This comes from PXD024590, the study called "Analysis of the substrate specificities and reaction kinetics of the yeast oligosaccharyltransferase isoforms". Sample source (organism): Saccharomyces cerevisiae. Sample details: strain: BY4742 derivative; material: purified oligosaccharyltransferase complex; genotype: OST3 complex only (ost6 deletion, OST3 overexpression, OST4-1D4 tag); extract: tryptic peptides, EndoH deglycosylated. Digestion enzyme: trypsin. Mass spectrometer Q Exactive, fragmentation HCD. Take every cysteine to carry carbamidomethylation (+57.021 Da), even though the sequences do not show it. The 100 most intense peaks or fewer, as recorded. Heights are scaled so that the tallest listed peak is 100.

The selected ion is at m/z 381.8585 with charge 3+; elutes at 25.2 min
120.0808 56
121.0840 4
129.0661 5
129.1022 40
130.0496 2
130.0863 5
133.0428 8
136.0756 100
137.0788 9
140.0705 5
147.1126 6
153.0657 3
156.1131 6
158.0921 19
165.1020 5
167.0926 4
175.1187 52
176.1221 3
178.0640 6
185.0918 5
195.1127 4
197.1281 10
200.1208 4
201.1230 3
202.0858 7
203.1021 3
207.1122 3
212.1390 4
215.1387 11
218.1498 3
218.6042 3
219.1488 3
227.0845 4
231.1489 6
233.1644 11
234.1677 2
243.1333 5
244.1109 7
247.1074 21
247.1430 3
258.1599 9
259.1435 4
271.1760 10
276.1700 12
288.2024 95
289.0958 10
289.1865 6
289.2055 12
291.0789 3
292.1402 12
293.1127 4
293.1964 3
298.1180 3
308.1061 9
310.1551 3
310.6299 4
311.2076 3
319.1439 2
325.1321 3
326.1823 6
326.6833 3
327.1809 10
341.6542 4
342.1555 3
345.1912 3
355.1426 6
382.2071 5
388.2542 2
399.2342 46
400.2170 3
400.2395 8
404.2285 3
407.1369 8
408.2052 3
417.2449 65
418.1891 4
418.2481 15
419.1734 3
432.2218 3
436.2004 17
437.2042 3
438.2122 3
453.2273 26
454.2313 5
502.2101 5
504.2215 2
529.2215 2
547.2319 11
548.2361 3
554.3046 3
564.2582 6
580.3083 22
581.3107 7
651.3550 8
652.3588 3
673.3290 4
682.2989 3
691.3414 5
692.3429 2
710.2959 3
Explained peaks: 120.0808 -> F immonium | 121.0840 -> F immonium 13C | 133.0428 -> C(cam) immonium | 136.0756 -> Y immonium | 137.0788 -> Y immonium 13C | 158.0921 -> y1-17 | 175.1187 -> y1 | 176.1221 -> y1 13C | 200.1208 -> y3-18^2 | 215.1387 -> internal-EI-28 | 218.6042 -> b3^2 | 243.1333 -> internal-EI | 258.1599 -> b2-18 | 259.1435 -> b2-17 | 271.1760 -> y2-17 | 276.1700 -> b2 | 288.2024 -> y2 | 289.0958 -> internal-CQ | 289.2055 -> y2 13C | 293.1127 -> internal-YE | 308.1061 -> internal-FC | 399.2342 -> y3-18 | 400.2170 -> y3-17 | 400.2395 -> y3-18 13C | 408.2052 -> a3 | 417.2449 -> y3 | 418.1891 -> b3-18 | 418.2481 -> y3 13C | 419.1734 -> b3-17 | 436.2004 -> b3 | 437.2042 -> b3 13C | 547.2319 -> b4-17 | 548.2361 -> b4-17 13C | 564.2582 -> b4 | 580.3083 -> y4 | 581.3107 -> y4 13C | 691.3414 -> y5-17 | 692.3429 -> y5-17 13C | 710.2959 -> b5-17
Suggested sequence: KFCQYEIR
Match confidence: confident, 99%
Modifications: only the fixed ones
Matched intensity: 66%
Bonds covered: 6 of 7
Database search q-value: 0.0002
Taxon: Saccharomyces cerevisiae
Order taken from the database: K1-F2